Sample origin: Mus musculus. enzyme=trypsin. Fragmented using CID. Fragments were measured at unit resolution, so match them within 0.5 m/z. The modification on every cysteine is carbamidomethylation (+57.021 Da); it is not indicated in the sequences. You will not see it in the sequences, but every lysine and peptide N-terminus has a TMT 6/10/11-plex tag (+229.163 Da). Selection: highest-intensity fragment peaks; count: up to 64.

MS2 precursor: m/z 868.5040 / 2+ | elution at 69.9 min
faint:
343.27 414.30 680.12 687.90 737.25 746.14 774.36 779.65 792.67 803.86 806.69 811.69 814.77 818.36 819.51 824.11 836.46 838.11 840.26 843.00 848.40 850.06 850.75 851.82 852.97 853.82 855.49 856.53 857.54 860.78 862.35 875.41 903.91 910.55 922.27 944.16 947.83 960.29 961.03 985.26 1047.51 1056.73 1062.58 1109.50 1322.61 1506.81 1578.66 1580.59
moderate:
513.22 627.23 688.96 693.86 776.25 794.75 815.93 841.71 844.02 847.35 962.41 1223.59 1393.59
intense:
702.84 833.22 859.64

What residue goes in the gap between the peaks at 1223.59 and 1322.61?
The peaks are 99.02 apart, matching valine (V) with residue mass 99.07.

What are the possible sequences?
{"LAVNFSVSKPSE": 0.99}

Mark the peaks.
ion	m/z
b9^2	702.84
parent-H2O^2	859.64
b9-H2O^2	693.86
y9	1223.59
y5	776.25
y7	962.41
b3	513.22
b4	627.23
y11	1393.59
b11^2	794.75
b5	774.36
b2	414.30
y10	1322.61
y6	875.41
y8	1109.50
b1	343.27
b8	1047.51

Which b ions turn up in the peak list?
b1, b2, b3, b4, b5, b8, b9 and b11.